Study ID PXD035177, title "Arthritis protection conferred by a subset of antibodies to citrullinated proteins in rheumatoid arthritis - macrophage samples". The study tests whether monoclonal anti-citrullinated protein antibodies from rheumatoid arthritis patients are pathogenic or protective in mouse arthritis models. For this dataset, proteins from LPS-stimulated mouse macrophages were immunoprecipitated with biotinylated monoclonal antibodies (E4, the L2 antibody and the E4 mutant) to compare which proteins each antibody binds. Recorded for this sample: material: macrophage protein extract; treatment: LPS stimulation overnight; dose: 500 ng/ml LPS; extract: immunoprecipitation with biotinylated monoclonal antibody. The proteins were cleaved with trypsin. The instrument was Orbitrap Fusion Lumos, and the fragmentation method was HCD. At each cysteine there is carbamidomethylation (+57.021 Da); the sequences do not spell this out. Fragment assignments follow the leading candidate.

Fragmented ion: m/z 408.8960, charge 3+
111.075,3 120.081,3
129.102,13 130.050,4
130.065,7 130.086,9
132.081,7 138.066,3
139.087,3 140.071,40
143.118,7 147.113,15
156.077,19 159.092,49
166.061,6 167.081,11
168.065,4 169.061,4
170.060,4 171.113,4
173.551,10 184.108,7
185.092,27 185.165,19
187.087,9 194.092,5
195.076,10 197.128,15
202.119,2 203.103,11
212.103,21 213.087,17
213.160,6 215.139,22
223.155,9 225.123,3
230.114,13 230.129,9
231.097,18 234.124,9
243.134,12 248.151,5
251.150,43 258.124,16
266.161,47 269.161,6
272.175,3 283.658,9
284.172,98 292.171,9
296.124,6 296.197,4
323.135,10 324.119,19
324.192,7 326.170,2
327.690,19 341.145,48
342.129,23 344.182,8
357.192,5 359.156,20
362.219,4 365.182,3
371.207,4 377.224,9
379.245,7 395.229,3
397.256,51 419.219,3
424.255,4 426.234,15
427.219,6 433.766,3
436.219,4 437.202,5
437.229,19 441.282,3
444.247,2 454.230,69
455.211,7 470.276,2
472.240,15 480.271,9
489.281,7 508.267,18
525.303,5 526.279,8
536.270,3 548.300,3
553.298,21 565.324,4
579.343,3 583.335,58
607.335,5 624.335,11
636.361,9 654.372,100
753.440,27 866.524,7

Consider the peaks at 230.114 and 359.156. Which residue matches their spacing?
The gap is 129.042, which matches glutamate (E), residue mass 129.043.

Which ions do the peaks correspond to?
mz,ion
147.113,y1
284.172,y2
397.256,y3
583.335,y4
292.171,y4++
654.372,y5
327.690,y5++
753.440,y6
377.224,y6++
866.524,y7
433.766,y7++
230.114,b2
359.156,b3
472.240,b4
129.102,y1-H2O
130.086,y1-NH3
266.161,y2-H2O
379.245,y3-H2O
565.324,y4-H2O
283.658,y4-NH3++
489.281,y8-H2O++
212.103,b2-H2O
213.087,b2-NH3
341.145,b3-H2O
342.129,b3-NH3
454.230,b4-H2O
455.211,b4-NH3
553.298,b5-H2O
624.335,b6-H2O
202.119,a2
444.247,a4
143.118,int(VA-CO)
171.113,int(VA)
185.165,int(LV-CO)
203.103,int(TE-CO)
213.160,int(LV)
215.139,int(EL-CO)
223.155,int(LH-CO)
225.123,int(EL-H2O)
230.129,int(AW-CO)
231.097,int(TE)
243.134,int(EL)
251.150,int(LH)
258.124,int(AW)
326.170,int(TEL-H2O)
344.182,int(TEL)
357.192,int(VAW)
371.207,int(AWL)
437.229,int(WLH)
470.276,int(LVAW)
508.267,int(AWLH)
159.092,immonium W

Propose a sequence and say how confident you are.
QTELVAWLHK
Posterior probability: 99%

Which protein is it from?
E3 ubiquitin-protein ligase RNF213 (Rnf213, E9Q555), residues 1387 to 1396.

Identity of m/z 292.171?
The annotation at m/z 292.171 is y4++, which stands for the last 4 residues (WLHK), charge 2+.

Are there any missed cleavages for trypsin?
Missed sites: 0.